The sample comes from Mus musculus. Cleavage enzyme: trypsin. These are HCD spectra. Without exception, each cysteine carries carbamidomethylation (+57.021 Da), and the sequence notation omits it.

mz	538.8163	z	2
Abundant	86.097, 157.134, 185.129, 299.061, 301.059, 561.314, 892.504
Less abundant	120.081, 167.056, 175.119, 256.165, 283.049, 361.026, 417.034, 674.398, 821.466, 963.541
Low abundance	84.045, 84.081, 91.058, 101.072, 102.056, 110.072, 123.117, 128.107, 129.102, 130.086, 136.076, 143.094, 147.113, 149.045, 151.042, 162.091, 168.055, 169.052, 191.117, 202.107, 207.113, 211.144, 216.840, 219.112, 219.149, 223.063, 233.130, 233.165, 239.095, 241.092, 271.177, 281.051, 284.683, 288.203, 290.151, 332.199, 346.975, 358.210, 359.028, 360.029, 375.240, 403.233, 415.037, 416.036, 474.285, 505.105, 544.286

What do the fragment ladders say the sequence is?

The precursor is at m/z 538.8163, its charge is 2+, and its neutral mass is 1075.618 Da.

Reading the y ions from the C-terminus, with water plus a proton (19.018) as the start:
y1 175.119: +156.101 = R
y2 288.203: +113.084 = L/I
y3 474.285: +186.082 = W
y4 561.314: +87.029 = S
y5 674.398: +113.084 = L/I
y6 821.466: +147.068 = F
y7 892.504: +71.038 = A
y8 963.541: +71.037 = A
Intact peptide (MH+) less the final y ion: 113.08 = L/I

b ladder (N-terminus first), start = proton (1.007):
b2 185.129: +184.122 = a gap that could be A + L/I
b3 256.165: +71.036 = A
b4 403.233: +147.068 = F

The peptide that matches is IAAFISWLR, with a calculated mass of 1075.618 Da. Caveat: nothing in these steps tells L from I.

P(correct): 0.99
Labelled peaks: 86.10 is imm(L/I), 185.13 is b2, 892.50 is y7, 157.13 is a2, 561.31 is y4, 674.40 is y5, 120.08 is imm(F), 821.47 is y6, 963.54 is y8, 256.17 is b3, 175.12 is y1, 191.12 is internal AF-CO, 375.24 is a4, 219.11 is internal AF, 474.29 is y3, 290.15 is internal AAF, 403.23 is b4, 544.29 is y4-NH3, 271.18 is y2-NH3, 332.20 is internal AFI, 288.20 is y2